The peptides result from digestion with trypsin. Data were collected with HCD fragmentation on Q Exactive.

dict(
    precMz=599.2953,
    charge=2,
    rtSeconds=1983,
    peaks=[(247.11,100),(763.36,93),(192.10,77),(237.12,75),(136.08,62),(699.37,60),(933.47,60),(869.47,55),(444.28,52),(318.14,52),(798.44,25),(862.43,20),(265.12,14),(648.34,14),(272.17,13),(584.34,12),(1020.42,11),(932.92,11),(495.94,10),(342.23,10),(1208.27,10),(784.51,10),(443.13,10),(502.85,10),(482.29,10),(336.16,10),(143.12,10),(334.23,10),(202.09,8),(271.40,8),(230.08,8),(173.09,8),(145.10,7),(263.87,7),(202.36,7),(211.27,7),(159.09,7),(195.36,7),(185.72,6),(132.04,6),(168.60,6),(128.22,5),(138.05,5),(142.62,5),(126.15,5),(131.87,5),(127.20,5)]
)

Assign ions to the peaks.
b2-18 = 247.11, y7 = 763.36, a2 = 237.12, immonium Y = 136.08, y7-64 = 699.37, y9 = 933.47, y9-64 = 869.47, y4 = 444.28, b3-18 = 318.14, y8-64 = 798.44, y8 = 862.43, b2 = 265.12, y6 = 648.34, b3 = 336.16, internal-TA = 173.09, internal-TA-28 = 145.10

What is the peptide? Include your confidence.
1. YTAVDGM[Oxidation]PSLK	secure

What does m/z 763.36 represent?
You are looking at y7 at m/z 763.36, which corresponds to the last 7 residues (DGMPSLK), charge 1+.